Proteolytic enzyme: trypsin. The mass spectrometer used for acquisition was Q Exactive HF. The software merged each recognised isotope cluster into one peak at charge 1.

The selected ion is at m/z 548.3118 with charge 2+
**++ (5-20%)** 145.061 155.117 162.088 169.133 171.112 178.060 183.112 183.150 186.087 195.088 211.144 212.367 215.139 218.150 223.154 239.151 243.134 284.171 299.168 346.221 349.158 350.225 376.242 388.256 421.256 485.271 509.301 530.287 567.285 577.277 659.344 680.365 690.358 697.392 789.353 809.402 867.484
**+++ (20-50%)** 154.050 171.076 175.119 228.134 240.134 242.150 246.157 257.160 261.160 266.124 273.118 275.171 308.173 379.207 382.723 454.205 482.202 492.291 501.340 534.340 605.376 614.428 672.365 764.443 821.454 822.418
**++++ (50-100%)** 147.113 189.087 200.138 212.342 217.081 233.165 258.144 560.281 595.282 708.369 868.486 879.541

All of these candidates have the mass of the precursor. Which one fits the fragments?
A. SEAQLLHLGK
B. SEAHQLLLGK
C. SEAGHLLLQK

Answer: C
Ion matches (b and y): 3 for A, 3 for B and 12 for C.

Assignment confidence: 0.99
Matched peaks: 147.113 (y1), 189.087 (a2), 217.081 (b2), 257.160 (y2-H2O), 258.144 (y2-NH3), 266.124 (internal AGH), 275.171 (y2), 308.173 (internal GHL), 376.242 (y6++), 379.207 (internal AGHL), 388.256 (y3), 421.256 (internal GHLL), 454.205 (a5), 482.202 (b5), 501.340 (y4), 567.285 (a6), 577.277 (b6-H2O), 595.282 (b6), 614.428 (y5), 690.358 (b7-H2O), 708.369 (b7), 821.454 (b8), 879.541 (y8)